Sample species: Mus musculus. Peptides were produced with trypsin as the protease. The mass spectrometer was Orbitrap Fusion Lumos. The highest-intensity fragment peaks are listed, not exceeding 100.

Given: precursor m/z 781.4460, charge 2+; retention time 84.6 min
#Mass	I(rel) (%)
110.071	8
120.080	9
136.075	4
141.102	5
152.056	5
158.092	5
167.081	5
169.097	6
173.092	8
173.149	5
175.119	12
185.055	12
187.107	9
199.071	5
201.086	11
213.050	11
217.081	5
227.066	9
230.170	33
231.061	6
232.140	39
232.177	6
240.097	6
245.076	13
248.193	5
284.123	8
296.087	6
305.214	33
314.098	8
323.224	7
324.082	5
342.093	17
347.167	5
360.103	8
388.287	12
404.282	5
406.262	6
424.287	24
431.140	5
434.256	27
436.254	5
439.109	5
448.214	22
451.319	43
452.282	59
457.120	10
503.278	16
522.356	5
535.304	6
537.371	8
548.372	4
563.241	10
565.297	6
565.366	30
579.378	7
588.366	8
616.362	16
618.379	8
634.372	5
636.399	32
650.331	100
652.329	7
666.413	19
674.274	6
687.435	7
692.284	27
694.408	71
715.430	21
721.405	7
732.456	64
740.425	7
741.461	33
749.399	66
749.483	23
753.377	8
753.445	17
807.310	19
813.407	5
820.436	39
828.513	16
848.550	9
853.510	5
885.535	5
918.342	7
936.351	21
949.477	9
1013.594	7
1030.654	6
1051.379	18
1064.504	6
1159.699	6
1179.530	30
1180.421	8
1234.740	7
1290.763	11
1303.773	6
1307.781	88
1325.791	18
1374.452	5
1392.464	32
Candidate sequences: {"(+304.21)-ES(+79.97)LVLGQK(+304.21)": 0.99}
Mods: a TMTpro tag on the N-terminus, phosphorylation on S2 and a TMTpro tag on K8
Calculated mass: 1560.8774 Da
Error: +0.1 ppm
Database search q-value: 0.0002
From protein: Zinc finger FYVE domain-containing protein 16 (Zfyve16, Q80U44)
Protein's organism: Mus musculus
Observed mass: 1560.877 Da
Residues whose order the peaks leave open: S2-L3
Fragment assignments: 451.319 y1+, 579.378 y2+, 636.399 y3+, 749.483 y4+, 848.550 y5+, 434.256 b1+, 813.407 b4+, 1030.654 y7-H3PO4+, 503.278 b2-H3PO4+, 616.362 b3-H3PO4+, 715.430 b4-H3PO4+, 828.513 b5-H3PO4+, 885.535 b6-H3PO4+, 1013.594 b7-H3PO4+, 406.262 a1+, 732.456 precursor-H3PO4++, 305.214 whole tag